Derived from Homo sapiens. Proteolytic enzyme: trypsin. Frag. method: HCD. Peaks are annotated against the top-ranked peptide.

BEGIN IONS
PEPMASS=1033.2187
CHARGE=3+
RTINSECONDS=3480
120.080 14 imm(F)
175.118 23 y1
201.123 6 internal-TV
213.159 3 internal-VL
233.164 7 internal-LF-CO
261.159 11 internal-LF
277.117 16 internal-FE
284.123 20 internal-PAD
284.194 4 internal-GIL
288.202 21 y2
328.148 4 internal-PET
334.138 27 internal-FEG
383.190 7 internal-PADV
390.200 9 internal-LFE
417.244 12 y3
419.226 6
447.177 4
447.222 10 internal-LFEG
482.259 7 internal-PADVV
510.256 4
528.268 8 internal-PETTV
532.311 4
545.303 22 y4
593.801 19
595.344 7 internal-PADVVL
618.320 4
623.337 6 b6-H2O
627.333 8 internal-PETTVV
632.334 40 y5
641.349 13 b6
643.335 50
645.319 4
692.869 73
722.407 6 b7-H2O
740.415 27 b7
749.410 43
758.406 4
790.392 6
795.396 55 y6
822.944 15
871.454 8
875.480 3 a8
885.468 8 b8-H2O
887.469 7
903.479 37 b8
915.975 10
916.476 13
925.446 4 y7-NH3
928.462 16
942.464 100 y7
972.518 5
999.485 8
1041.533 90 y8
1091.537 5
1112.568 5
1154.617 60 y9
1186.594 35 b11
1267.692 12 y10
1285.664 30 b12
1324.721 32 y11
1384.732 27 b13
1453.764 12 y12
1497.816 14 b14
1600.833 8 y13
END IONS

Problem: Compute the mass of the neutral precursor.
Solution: 3096.634 Da, the result of (m/z minus 1.00728) times 3.

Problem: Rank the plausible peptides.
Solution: LPETTVVYPADVVLFEGILVFYSQEIR
Confidence: probable, 95%

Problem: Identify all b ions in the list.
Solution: b6, b7, b8, b11, b12, b13 and b14.

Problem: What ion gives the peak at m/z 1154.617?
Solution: m/z 1154.617 represents y9, namely the last 9 residues (LVFYSQEIR), charge 1+.

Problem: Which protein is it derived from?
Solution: Uridine-cytidine kinase 1 (UCK1, Q9HA47), residues 123 to 149.

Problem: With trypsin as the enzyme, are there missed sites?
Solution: No missed cleavages.